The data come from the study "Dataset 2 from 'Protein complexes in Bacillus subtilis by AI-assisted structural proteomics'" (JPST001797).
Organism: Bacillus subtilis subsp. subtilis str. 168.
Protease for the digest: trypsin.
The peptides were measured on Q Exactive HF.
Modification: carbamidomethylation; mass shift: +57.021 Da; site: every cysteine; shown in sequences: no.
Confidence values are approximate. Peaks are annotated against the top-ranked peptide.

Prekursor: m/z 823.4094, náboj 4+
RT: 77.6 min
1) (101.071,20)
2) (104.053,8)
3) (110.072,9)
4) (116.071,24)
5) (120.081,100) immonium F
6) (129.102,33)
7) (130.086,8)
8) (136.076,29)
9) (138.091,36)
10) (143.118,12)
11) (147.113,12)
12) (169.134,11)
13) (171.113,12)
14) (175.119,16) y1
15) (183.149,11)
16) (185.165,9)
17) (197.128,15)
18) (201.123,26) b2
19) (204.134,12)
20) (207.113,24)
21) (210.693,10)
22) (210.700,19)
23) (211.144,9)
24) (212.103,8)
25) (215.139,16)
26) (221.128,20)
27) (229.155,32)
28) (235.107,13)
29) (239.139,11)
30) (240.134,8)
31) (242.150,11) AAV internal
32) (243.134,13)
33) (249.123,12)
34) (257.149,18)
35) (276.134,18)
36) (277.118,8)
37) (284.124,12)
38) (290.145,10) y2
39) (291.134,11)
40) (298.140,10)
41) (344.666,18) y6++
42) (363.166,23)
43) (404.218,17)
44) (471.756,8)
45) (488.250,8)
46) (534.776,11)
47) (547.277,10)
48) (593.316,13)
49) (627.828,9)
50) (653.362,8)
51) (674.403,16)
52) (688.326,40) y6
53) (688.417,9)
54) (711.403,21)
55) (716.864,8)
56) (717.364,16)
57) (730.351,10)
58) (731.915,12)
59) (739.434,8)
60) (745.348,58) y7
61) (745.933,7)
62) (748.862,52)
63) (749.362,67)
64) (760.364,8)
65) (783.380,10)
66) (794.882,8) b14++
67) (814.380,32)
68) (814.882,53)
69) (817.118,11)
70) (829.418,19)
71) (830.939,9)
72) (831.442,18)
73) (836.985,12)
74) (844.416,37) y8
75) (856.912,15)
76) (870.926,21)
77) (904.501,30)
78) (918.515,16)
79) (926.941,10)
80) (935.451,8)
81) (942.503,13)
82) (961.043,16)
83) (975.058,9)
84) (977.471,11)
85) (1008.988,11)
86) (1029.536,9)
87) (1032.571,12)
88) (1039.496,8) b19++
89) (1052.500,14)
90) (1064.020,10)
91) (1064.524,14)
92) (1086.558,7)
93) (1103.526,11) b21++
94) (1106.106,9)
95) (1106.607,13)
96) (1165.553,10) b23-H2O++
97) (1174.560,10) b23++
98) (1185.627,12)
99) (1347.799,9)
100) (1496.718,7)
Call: LSSITDWEDRNTAVLFGDGAGAAVVGPVSDDR [90%]
Mods: none | Molecular formula: C141H220N40O51 | Theoretical neutral mass: 3289.5851 Da | Explained intensity: 22% | Cleavages seen: 10 of 31 | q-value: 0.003 | Taxon: Bacillus subtilis | Residues the ladder does not order: L1-S2, S3-V14, L15-G19, A20-G21, P27-D30